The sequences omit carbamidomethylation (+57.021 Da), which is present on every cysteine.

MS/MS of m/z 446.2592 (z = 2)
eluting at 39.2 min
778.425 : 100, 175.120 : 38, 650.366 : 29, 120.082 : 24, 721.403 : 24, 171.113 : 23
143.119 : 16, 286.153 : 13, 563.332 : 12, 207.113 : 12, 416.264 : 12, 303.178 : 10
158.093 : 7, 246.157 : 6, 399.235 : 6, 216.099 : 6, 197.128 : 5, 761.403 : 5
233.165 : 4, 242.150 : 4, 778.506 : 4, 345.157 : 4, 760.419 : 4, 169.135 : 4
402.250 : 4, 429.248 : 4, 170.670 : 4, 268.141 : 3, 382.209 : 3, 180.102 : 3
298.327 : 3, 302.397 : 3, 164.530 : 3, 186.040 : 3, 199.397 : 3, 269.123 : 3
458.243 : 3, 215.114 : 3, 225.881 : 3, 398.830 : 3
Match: IGASFLQR
ID confidence: 99%
Modifications: none
Monoisotopic mass: 890.4974 Da
Mass error: +7.2 ppm
Explained intensity: 79%
Bond coverage: 7 of 7
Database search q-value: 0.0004
Neutral mass: 890.504 Da
Order not shown by the fragments: none
Matched peaks: y1 at 175.120 | y2 at 303.178 | y3 at 416.264 | y4 at 563.332 | y5 at 650.366 | y6 at 721.403 | y7 at 778.425 | b2 at 171.113 | b3 at 242.150 | y1-NH3 at 158.093 | y2-NH3 at 286.153 | y3-NH3 at 399.235 | y7-H2O at 760.419 | y7-NH3 at 761.403 | b5-H2O at 458.243 | a2 at 143.119 | int(GAS) at 216.099 | imm. F at 120.082

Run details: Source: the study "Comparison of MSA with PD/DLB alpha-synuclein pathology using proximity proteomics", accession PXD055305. The sample was obtained from Homo sapiens. Sample details: material: post-mortem brain sections (striatum and midbrain, pooled); extract: streptavidin bead capture of BAR-biotinylated proteins. The peptides come from proteins digested with trypsin. Spectra were acquired by HCD fragmentation; the instrument was Orbitrap Fusion.